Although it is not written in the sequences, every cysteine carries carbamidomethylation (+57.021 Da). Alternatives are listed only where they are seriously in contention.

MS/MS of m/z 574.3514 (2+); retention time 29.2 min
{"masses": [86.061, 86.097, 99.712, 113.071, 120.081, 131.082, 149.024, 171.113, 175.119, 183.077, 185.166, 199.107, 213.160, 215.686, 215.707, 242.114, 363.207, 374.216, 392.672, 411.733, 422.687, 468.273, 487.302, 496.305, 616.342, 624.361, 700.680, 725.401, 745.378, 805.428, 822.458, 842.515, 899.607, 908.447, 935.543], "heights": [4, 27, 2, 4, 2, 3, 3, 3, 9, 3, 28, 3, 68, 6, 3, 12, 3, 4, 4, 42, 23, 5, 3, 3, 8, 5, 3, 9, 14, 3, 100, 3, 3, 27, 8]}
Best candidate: VLIPTQAHIR (0.99)
Modified residues: none
Mass error: +0.8 ppm
Intensity explained: 69%
Bond coverage: 5 of 9
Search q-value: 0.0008
Annotated peaks: y7 (822.458), b2 (213.160), y7++ (411.733), a2 (185.166), imm L/I (86.097), y1 (175.119), y6 (725.401), y8 (935.543), y5 (624.361), y8++ (468.273), y7-NH3 (805.428), PT internal (199.107), PT-CO internal (171.113), y6++ (363.207)

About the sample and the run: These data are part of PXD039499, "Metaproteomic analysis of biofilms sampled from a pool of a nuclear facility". Sample details: organism: biofilm bacterial community (Sphingomonas, Caulobacter, Acidovorax); material: biofilm scraped from pool wall; setting: storage pool for radioactive materials in a nuclear facility. Digested with trypsin. The data come from Q Exactive HF.